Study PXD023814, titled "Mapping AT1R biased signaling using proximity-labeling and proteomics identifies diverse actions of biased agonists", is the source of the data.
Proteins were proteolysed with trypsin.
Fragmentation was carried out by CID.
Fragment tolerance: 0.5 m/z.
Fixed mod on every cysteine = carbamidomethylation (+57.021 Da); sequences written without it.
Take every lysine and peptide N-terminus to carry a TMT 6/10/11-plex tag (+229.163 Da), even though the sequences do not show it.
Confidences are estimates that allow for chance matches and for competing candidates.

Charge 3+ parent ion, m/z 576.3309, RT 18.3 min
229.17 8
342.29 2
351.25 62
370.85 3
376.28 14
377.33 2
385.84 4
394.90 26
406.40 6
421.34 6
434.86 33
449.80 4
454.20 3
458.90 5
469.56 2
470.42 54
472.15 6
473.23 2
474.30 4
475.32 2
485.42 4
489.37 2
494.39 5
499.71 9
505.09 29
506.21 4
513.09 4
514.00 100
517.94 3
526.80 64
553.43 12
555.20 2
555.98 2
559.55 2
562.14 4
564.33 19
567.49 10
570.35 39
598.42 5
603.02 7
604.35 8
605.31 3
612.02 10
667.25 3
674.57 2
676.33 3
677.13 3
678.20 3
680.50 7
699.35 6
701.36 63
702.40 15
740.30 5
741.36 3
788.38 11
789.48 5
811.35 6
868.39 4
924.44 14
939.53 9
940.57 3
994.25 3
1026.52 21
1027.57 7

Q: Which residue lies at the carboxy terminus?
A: Lysine, i.e. K.

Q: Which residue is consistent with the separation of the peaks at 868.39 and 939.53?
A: A gap of 71.14 fits alanine (A), residue mass 71.04.

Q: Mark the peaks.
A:
b10²⁺: 514.00
y4: 701.36
y4²⁺: 351.25
b9²⁺: 470.42
prec-H2O³⁺: 570.35
b8²⁺: 434.86
y5²⁺: 394.90
b10: 1026.52
y4 isotope: 702.40
y1: 376.28
b11-H2O²⁺: 553.43
y5: 788.38
b12²⁺: 612.02
b9: 939.53
y3: 604.35
b10 isotope: 1027.57
b7: 811.35
y7²⁺: 458.90
y8²⁺: 494.39
b6: 740.30
y5 isotope: 789.48
b8: 868.39
y3 isotope: 605.31
b9 isotope: 940.57
b6 isotope: 741.36
b13²⁺: 676.33
y1 isotope: 377.33

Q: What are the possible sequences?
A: {"AAAAPEAGASPVEK": "near certain"}